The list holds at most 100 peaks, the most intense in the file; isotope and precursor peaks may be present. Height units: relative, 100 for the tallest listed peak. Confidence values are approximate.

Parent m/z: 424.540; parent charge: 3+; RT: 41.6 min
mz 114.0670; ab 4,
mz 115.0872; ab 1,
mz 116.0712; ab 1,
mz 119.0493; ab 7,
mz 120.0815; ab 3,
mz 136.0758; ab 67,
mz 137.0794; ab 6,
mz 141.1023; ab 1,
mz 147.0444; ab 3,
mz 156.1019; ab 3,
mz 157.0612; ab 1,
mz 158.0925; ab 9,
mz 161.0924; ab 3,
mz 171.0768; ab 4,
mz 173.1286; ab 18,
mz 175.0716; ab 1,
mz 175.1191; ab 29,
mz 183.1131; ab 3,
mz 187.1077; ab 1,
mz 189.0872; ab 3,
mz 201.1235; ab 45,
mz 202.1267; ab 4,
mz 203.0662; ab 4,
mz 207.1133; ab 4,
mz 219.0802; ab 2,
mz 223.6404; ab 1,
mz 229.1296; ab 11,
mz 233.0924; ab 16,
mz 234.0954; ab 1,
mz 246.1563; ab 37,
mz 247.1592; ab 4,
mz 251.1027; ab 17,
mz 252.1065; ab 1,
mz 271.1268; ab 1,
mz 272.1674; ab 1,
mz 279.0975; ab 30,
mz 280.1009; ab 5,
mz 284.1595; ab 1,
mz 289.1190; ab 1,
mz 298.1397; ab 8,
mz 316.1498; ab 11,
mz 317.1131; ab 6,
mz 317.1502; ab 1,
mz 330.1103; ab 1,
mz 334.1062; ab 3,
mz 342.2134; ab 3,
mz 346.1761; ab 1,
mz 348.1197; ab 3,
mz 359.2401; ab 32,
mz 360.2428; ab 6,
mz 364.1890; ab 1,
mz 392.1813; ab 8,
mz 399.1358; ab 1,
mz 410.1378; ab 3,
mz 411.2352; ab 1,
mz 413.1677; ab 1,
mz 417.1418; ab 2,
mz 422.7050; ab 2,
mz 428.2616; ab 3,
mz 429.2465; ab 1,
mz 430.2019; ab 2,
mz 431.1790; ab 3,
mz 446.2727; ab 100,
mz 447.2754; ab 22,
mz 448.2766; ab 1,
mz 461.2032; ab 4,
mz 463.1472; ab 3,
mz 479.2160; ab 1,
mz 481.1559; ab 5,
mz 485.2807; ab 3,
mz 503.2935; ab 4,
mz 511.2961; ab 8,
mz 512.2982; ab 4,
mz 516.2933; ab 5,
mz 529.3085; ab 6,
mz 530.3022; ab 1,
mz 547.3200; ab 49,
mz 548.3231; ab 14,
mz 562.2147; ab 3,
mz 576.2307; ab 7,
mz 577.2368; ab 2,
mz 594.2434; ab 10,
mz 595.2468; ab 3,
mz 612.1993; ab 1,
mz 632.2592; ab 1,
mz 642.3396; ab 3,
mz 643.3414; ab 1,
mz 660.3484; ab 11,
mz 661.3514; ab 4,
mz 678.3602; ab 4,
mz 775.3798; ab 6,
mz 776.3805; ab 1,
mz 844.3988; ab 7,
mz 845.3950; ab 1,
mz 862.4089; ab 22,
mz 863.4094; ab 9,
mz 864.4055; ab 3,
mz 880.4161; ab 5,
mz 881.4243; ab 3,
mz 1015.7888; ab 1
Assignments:
y1	175.12
y2	246.16
y3	359.24
y4	446.27
y4++	223.64
y5	547.32
y6	678.36
y8	880.42
b2	279.10
b3	392.18
b4	479.22
b5	594.24
y1-NH3	158.09
y2-NH3	229.13
y3-NH3	342.21
y4-H2O	428.26
y4-NH3	429.25
y5-H2O	529.31
y6-H2O	660.35
y7-H2O	775.38
y8-H2O	862.41
b4-H2O	461.20
b5-H2O	576.23
a2	251.10
a3	364.19
int TS-CO	161.09
int TS-H2O	171.08
int IS-CO	173.13
int SD-CO	175.07
int IS-H2O	183.11
int TS	189.09
int IS	201.12
int SD	203.07
int DIS-H2O	298.14
int DIS	316.15
int DMT-H2O	330.11
int SDM	334.11
int DMT	348.12
int DISD	431.18
Imm-Y	136.08
Imm-Y isotope	137.08
int IS isotope	202.13
y2 isotope	247.16
a2 isotope	252.11
b2 isotope	280.10
int DIS isotope	317.15
y3 isotope	360.24
y4 isotope	447.28
y4 2nd isotope	448.28
y5 isotope	548.32
b5-H2O isotope	577.24
b5 isotope	595.25
y6-H2O isotope	661.35
y7-H2O isotope	776.38
y8-H2O isotope	863.41
y8-H2O 2nd isotope	864.41
y8 isotope	881.42
Best candidate: YDISDMTSIAR, 0.90
Modifications: none
Chemical formula: C53H86N14O20S
Cleavages seen: 9 of 10
Source protein: Beta-1,3-galactosyl-O-glycosyl-glycoprotein beta-1,6-N-acetylglucosaminyltransferase 3 (GCNT3, O95395)
Organism: Homo sapiens
Observed mass: 1270.598 Da

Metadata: Taxonomy: Homo sapiens. For digestion, trypsin was used. Method used for fragmentation: HCD.